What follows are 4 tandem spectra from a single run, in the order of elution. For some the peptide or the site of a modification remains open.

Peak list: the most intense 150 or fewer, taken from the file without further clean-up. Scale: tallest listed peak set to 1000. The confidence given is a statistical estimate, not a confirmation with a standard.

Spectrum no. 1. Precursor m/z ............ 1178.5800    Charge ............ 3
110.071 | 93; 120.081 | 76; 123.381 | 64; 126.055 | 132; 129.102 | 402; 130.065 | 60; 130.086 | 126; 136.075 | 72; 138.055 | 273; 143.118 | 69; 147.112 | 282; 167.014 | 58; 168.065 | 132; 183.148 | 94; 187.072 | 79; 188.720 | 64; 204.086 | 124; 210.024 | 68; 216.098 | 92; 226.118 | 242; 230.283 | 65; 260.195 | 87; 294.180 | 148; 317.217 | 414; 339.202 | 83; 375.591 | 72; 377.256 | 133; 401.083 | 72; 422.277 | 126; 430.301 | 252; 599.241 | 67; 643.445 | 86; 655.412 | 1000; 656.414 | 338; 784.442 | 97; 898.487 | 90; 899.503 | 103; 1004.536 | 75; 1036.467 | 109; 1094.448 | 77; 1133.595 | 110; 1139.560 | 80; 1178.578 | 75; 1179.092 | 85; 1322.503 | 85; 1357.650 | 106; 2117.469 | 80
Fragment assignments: [(147.112, "y(1)"), (260.195, "y(2)"), (317.217, "y(3)"), (430.301, "y(4)"), (655.412, "y(6)"), (422.277, "b(4)"), (1133.595, "b(10)"), (129.102, "y(1)-H2O"), (130.086, "y(1)-NH3"), (187.072, "GE internal"), (216.098, "QS internal"), (226.118, "PQ internal"), (294.180, "PPV internal"), (339.202, "PQL internal"), (656.414, "y(6) iso1")]
Leading candidate: KPPVPLDWAEVQSQGEETNASDQQNEPQLGLK with an M+1 precursor
Certainty: likely
Not ruled out: KPPVPLDWAEVQSQGEETNASDQQ[Deamidated]NEPQLGLK (unlikely); KPPVPLDWAEVQSQGEETNASDQ[Deamidated]QNEPQLGLK (unlikely)
Protein match: SUMO-activating enzyme subunit 2 (UBA2, Q9UBT2); Residues: 277-308

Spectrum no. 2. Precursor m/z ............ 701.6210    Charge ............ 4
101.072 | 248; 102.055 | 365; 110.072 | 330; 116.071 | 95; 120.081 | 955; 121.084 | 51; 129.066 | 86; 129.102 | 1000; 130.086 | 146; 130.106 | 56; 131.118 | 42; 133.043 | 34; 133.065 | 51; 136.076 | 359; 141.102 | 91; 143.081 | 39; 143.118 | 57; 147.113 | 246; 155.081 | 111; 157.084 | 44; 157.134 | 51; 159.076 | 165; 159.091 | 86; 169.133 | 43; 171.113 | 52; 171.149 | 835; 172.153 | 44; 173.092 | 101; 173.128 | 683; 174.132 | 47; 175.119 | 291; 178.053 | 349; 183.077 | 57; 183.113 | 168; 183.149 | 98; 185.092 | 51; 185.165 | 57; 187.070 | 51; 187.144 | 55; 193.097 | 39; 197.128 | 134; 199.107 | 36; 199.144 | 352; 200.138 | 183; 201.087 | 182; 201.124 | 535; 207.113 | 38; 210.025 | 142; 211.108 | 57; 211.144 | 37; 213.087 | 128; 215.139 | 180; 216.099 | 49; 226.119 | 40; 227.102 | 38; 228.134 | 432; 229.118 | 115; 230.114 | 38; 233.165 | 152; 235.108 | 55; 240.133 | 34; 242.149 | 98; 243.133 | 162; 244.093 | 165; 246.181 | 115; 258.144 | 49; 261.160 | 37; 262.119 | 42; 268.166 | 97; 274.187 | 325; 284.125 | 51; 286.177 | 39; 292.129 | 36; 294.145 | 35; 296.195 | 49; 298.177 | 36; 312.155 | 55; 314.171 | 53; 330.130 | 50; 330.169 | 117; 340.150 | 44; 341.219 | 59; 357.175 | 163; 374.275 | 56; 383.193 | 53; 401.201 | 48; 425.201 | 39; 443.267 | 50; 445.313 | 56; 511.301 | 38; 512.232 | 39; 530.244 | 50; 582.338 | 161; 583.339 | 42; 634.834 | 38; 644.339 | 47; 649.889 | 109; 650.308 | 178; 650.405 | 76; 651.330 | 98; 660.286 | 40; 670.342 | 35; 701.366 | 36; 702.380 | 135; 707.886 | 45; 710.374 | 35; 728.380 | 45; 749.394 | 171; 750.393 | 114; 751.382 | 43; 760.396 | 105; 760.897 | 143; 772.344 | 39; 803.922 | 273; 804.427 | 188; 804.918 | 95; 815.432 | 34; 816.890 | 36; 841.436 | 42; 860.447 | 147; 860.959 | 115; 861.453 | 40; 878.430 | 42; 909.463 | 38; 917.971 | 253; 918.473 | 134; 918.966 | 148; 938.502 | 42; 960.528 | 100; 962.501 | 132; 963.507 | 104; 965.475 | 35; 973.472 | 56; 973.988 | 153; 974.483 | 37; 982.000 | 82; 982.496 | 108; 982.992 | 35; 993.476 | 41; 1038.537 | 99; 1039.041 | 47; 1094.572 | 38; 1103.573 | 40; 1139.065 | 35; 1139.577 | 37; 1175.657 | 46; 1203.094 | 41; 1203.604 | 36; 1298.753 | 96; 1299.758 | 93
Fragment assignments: [(147.113, "y(1)"), (246.181, "y(2)"), (374.275, "y(3)"), (445.313, "y(4)"), (960.528, "y(9)"), (1175.657, "y(11)"), (760.396, "y(14)^2"), (803.922, "y(15)^2"), (860.447, "y(16)^2"), (917.971, "y(17)^2"), (982.000, "y(18)^2"), (1038.537, "y(19)^2"), (1203.094, "y(22)^2"), (199.144, "b(2)"), (286.177, "b(3)"), (728.380, "b(7)"), (129.102, "y(1)-H2O"), (130.086, "y(1)-NH3"), (644.339, "y(12)-NH3^2"), (707.886, "y(13)-H2O^2"), (751.382, "y(14)-H2O^2"), (909.463, "y(17)-NH3^2"), (973.472, "y(18)-NH3^2"), (268.166, "b(3)-H2O"), (710.374, "b(7)-H2O"), (171.149, "a(2)"), (314.171, "LEA internal"), (330.130, "EAE internal"), (357.175, "LQD internal"), (401.201, "SLEA internal"), (101.072, "immonium Q"), (102.055, "immonium E"), (130.106, "y(1)-H2O iso1"), (172.153, "a(2) iso1"), (760.897, "y(14)^2 iso1"), (804.427, "y(15)^2 iso1"), (918.473, "y(17)^2 iso1"), (982.496, "y(18)^2 iso1"), (982.992, "y(18)^2 iso2"), (1039.041, "y(19)^2 iso1"), (1203.604, "y(22)^2 iso1")]
Leading candidate: VVSLEAELQDISSQESKDEASLAKVK
Certainty: confident
Mods: none; Calculated mass: 2802.4498 Da; Precursor mass error: +1.8 ppm; Matched intensity: 34%; Protein match: Unconventional myosin-XVIIIa (MYO18A, Q92614); Residues: 1516-1541

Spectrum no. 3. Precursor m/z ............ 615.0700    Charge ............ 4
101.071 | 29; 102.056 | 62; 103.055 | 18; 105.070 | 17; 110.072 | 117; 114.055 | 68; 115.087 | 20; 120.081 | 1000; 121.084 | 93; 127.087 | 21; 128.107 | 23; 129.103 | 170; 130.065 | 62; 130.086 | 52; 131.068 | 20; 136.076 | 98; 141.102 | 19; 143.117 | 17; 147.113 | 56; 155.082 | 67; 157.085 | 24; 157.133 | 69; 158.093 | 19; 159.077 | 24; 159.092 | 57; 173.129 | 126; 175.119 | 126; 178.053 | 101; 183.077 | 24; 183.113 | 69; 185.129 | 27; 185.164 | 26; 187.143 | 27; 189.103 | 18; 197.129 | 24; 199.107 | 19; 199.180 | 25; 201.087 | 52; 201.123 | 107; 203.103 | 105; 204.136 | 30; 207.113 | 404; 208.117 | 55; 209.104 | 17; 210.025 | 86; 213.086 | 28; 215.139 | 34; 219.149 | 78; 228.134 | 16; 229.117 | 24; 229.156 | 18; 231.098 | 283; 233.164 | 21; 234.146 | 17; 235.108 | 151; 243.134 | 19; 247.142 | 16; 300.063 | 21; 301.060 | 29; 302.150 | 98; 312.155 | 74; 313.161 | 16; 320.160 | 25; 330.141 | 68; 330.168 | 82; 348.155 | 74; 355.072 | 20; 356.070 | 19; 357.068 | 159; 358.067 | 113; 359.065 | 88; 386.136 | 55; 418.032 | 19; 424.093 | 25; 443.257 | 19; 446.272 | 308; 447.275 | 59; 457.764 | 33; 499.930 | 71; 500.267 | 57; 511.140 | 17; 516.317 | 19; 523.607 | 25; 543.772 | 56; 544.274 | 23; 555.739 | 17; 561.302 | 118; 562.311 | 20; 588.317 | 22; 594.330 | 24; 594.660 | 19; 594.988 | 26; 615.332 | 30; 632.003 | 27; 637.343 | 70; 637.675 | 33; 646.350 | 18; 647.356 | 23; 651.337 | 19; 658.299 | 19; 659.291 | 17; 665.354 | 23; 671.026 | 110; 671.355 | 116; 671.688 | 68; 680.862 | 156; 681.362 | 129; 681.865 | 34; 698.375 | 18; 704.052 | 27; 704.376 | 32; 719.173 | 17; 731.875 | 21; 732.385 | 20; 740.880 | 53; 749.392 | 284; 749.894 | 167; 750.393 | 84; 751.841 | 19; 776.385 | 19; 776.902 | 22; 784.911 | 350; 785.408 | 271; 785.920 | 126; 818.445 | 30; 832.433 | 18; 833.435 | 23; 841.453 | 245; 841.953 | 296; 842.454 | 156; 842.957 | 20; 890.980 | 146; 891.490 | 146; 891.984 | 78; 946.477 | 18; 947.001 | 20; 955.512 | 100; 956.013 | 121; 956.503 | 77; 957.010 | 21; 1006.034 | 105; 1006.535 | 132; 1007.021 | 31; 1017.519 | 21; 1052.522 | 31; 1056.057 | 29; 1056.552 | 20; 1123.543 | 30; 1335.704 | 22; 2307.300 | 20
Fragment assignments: [(175.119, "y(1)"), (446.272, "y(4)"), (561.302, "y(5)"), (818.445, "y(7)"), (637.343, "y(11)^2"), (680.862, "y(12)^2"), (749.392, "y(13)^2"), (499.930, "y(13)^3"), (784.911, "y(14)^2"), (523.607, "y(14)^3"), (841.453, "y(15)^2"), (890.980, "y(16)^2"), (594.330, "y(16)^3"), (955.512, "y(17)^2"), (1006.034, "y(18)^2"), (671.026, "y(18)^3"), (704.052, "y(19)^3"), (114.055, "b(1)"), (201.087, "b(2)"), (348.155, "b(3)"), (776.385, "b(7)"), (158.093, "y(1)-NH3"), (740.880, "y(13)-NH3^2"), (947.001, "y(17)-NH3^2"), (183.077, "b(2)-H2O"), (330.141, "b(3)-H2O"), (320.160, "a(3)"), (157.133, "LA-CO internal"), (159.077, "GT internal"), (173.129, "VT-CO internal"), (183.113, "VT-H2O internal"), (185.129, "LA internal"), (201.123, "VT internal"), (203.103, "TE-CO internal"), (207.113, "SF-CO internal"), (209.104, "AH internal"), (213.086, "TE-H2O internal"), (215.139, "LE-CO internal"), (219.149, "FV-CO internal"), (229.117, "EV internal"), (231.098, "TE internal"), (235.108, "SF internal"), (243.134, "LE internal"), (247.142, "FV internal"), (312.155, "VTE-H2O internal"), (330.168, "VTE internal"), (102.056, "immonium E"), (110.072, "immonium H"), (120.081, "immonium F"), (121.084, "immonium F iso1"), (208.117, "SF-CO internal iso1"), (313.161, "VTE-H2O internal iso1"), (447.275, "y(4) iso1"), (500.267, "y(13)^3 iso1"), (594.660, "y(16)^3 iso1"), (671.355, "y(18)^3 iso1"), (671.688, "y(18)^3 iso2"), (681.362, "y(12)^2 iso1"), (681.865, "y(12)^2 iso2"), (749.894, "y(13)^2 iso1"), (750.393, "y(13)^2 iso2"), (785.408, "y(14)^2 iso1"), (841.953, "y(15)^2 iso1"), (842.454, "y(15)^2 iso2"), (842.957, "y(15)^2 iso3"), (956.013, "y(17)^2 iso1"), (1006.535, "y(18)^2 iso1")]
Leading candidate: [Acetyl]-ASFVTEVLAHSGRLEKEDLGTR
Certainty: probable
Mods: acetylation on the N-terminus; Calculated mass: 2456.2660 Da; Precursor mass error: -6.1 ppm; Matched intensity: 70%; Protein match: Centromere/kinetochore protein zw10 homolog (ZW10, O43264); Residues: 2-23

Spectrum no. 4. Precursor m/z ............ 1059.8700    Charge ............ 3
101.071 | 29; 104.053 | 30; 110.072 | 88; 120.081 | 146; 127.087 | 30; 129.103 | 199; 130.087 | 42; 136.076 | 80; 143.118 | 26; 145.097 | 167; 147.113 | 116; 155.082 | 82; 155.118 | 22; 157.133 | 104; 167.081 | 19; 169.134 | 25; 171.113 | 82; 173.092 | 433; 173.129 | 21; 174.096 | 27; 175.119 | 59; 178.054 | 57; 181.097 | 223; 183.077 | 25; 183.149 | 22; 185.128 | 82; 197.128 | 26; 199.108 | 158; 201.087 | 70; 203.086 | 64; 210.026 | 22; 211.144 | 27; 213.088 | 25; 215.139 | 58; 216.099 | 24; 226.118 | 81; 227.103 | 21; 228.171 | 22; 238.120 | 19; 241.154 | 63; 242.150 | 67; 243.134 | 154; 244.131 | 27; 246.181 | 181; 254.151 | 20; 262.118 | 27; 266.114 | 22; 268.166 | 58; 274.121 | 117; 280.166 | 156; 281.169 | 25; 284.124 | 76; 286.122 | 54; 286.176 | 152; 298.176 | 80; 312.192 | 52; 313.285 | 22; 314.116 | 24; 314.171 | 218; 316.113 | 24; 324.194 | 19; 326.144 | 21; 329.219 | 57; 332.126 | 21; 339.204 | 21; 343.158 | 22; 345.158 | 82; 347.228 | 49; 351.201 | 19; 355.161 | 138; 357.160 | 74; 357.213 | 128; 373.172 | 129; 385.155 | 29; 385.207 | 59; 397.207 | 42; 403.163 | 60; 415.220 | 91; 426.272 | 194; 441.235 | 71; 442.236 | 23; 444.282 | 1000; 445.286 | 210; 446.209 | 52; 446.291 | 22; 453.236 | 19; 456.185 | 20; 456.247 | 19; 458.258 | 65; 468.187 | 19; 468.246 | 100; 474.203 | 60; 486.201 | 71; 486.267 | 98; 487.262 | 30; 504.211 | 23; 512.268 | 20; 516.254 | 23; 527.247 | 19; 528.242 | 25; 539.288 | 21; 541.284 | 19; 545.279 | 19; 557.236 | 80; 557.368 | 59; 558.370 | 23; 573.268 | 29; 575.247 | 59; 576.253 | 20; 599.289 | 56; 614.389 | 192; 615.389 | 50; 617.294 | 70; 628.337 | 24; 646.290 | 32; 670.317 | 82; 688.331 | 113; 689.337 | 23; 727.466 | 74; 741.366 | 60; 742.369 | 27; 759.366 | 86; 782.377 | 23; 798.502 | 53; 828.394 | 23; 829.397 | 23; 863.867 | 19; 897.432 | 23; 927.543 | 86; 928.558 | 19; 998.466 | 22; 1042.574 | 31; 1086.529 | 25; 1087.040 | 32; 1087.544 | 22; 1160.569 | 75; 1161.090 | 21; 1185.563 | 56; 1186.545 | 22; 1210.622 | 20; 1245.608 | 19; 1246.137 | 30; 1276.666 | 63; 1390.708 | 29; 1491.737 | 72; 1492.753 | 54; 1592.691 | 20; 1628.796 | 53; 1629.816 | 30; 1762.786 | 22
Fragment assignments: [(147.113, "y(1)"), (246.181, "y(2)"), (347.228, "y(3)"), (444.282, "y(4)"), (557.368, "y(5)"), (614.389, "y(6)"), (727.466, "y(7)"), (798.502, "y(8)"), (927.543, "y(9)"), (1042.574, "y(10)"), (1276.666, "y(12)"), (1390.708, "y(13)"), (1491.737, "y(14)"), (1628.796, "y(15)"), (1086.529, "y(21)^2"), (173.092, "b(2)"), (286.176, "b(3)"), (415.220, "b(4)"), (617.294, "b(6)"), (688.331, "b(7)"), (759.366, "b(8)"), (129.103, "y(1)-H2O"), (130.087, "y(1)-NH3"), (228.171, "y(2)-H2O"), (329.219, "y(3)-H2O"), (426.272, "y(4)-H2O"), (155.082, "b(2)-H2O"), (268.166, "b(3)-H2O"), (397.207, "b(4)-H2O"), (468.246, "b(5)-H2O"), (599.289, "b(6)-H2O"), (670.317, "b(7)-H2O"), (741.366, "b(8)-H2O"), (145.097, "a(2)"), (143.118, "AV-CO internal"), (157.133, "AI-CO internal"), (171.113, "AV internal"), (181.097, "PT-H2O internal"), (183.077, "EA-H2O internal"), (183.149, "LP-CO internal"), (185.128, "AI internal"), (199.108, "PT internal"), (201.087, "EA internal"), (203.086, "AM internal"), (211.144, "LP internal"), (215.139, "IE-CO internal"), (216.099, "QS internal"), (242.150, "AAV internal"), (243.134, "IE internal"), (262.118, "FGG internal"), (274.121, "AMA internal"), (280.166, "PTV-H2O internal"), (298.176, "PTV internal"), (312.192, "LPT internal"), (314.116, "EAM-H2O internal"), (314.171, "AIE internal"), (316.113, "DEA internal"), (332.126, "EAM internal"), (345.158, "AMAA internal"), (385.207, "AIEA internal"), (403.163, "EAMA internal"), (101.071, "immonium Q"), (104.053, "immonium M"), (110.072, "immonium H"), (120.081, "immonium F"), (174.096, "b(2) iso1"), (281.169, "PTV-H2O internal iso1"), (445.286, "y(4) iso1"), (446.291, "y(4) iso2"), (558.370, "y(5) iso1"), (615.389, "y(6) iso1"), (689.337, "b(7) iso1"), (742.369, "b(8)-H2O iso1"), (1492.753, "y(14) iso1")]
Leading candidate: TAIEAMAAVFGGTQSLHTNSFDEALGLPTVK with an M+1 precursor
Certainty: probable
Mods: none; Calculated mass: 3175.5860 Da; Matched intensity: 71%; Protein match: Methylmalonyl-CoA mutase, mitochondrial (MMUT, P22033); Residues: 370-400

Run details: organism=Homo sapiens. Recorded for this sample: material: peripheral blood mononuclear cells; treatment: untreated control; extract: cytoplasmic proteins; method: LC-MS/MS, Q Exactive. enzyme=trypsin. Fragmentation was done with HCD.